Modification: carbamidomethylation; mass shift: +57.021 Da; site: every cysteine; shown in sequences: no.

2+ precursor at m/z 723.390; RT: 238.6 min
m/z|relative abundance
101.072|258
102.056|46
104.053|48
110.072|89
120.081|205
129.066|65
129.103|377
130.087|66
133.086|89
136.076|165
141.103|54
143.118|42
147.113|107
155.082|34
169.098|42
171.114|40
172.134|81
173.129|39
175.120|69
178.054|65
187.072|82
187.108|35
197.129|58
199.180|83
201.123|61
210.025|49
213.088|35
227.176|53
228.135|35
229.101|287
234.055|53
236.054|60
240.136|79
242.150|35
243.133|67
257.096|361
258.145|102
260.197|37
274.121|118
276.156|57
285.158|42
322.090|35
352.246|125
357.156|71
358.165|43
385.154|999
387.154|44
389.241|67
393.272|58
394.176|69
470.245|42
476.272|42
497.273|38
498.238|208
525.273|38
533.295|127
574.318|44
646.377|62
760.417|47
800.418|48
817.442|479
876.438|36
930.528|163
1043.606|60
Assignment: CLQ(deam)LLGNLGSLEK
Conf.: 60%
Not ruled out: CLQLLGNLGSLEK via the M+1 peak [40%]
A deamidated peptide is hard to tell from a heavier isotope of the unmodified one.
Source protein: Integrator complex subunit 4 (INTS4, Q96HW7)
Protein positions: 170-182
Species: Homo sapiens
Matched peaks for the first candidate: E immonium 102.056; y1-H2O 129.103; y1-NH3 130.087; int. LG-CO 143.118; y1 147.113; int. LG 171.114; int. SL-CO 173.129; int. LL-CO 199.180; int. SL 201.123; int. LL 227.176; int. NL 228.135; int. LQ(deam) 243.133; y2-H2O 258.145; b2 274.121; y2 276.156; int. LGN 285.158; b3-H2O 385.154; y3 389.241; y4 476.272; b4-H2O 498.238; y5 533.295; y6 646.377; y7 760.417; y8-NH3 800.418; y8 817.442; y9 930.528; y10 1043.606

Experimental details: The sample derives from Homo sapiens. Conditions of this sample: material: peripheral blood mononuclear cells; treatment: inflammatory stimulation; extract: nuclear proteins; method: Q Exactive LC-MS/MS. Cleavage enzyme: trypsin. Fragmentation technique: HCD.